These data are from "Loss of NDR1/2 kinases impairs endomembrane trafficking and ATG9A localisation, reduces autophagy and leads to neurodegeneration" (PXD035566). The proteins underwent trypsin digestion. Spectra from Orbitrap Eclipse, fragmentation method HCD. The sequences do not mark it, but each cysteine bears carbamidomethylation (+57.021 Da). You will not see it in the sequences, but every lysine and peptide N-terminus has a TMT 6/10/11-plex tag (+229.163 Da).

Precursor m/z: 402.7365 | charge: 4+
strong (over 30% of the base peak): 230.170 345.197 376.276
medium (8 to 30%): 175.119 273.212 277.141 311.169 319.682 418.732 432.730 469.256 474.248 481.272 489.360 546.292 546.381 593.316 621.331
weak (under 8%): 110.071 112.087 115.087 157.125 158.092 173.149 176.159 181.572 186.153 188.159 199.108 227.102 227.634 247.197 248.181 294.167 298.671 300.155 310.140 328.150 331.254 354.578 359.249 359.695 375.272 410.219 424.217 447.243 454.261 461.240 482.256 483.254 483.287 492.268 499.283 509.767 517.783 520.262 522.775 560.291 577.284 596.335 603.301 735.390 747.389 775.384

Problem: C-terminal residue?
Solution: K, that is, lysine.

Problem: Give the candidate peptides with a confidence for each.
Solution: DHRPETPGIK (confidence 99%)

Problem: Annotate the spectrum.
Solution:
| m/z | ion |
|---|---|
| 110.071 | imm H |
| 112.087 | imm R-17 |
| 199.108 | internal TP |
| 227.102 | internal PE |
| 230.170 | cleaved tag |
| 294.167 | internal HR |
| 310.140 | internal PET-18 |
| 311.169 | b(3)-17(2+) |
| 319.682 | b(3)(2+) |
| 328.150 | internal PET |
| 345.197 | b(1) |
| 359.249 | y(1)-17 |
| 359.695 | b(4)-17(2+) |
| 376.276 | y(1) |
| 424.217 | b(5)-17(2+) |
| 432.730 | b(5)(2+) |
| 454.261 | a(2) |
| 474.248 | b(6)-18(2+) |
| 482.256 | b(2) |
| 483.254 | b(6)(2+) |
| 489.360 | y(2) |
| 520.262 | internal HRPE |
| 522.775 | b(7)-18(2+) |
| 546.381 | y(3) |
| 560.291 | b(8)(2+) |
| 621.331 | b(3)-17 |

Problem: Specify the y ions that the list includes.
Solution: y1, y2 and y3.